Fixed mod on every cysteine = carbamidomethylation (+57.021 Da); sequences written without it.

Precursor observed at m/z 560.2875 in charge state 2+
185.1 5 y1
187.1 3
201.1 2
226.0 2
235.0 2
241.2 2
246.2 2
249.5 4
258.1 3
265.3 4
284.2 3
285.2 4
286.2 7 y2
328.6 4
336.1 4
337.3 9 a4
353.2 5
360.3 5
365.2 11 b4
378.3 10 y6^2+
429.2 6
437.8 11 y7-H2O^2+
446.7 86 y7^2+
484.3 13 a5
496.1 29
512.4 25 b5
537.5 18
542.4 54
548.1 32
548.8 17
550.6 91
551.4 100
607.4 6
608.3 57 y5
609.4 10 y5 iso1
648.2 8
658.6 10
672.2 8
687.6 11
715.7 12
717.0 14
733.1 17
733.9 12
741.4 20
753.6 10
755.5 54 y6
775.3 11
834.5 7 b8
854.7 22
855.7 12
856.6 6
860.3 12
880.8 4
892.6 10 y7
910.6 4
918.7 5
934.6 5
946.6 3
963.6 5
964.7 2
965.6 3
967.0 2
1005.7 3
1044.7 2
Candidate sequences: {"AGVHFGHQTR[Label:13C(6)15N(4)]": "99%"}
Modified residues: a heavy SILAC label on R10; Formula: C42[13C]6H72N14[15N]4O13; Monoisotopic mass: 1118.5609 Da; Mass error: -0.4 ppm; Explained intensity: 33%; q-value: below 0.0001; Protein match: Small ribosomal subunit protein uS2 (rpsB, A6QGF6); Position in protein: 12-21; Taxon: Staphylococcus aureus; Precursor neutral mass: 1118.560 Da; Residues the ladder does not order: A1-V3, G6-Q8

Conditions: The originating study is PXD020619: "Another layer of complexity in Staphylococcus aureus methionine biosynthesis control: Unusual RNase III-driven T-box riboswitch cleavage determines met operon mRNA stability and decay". Derived from Staphylococcus aureus subsp. aureus str. Newman. Experimental condition: strain: Newman; material: cells; medium: chemically defined medium without methionine; treatment: methionine addition after methionine deprivation; dose: 10 mM methionine. Proteolysis: trypsin. Fragment tolerance: 0.5 m/z.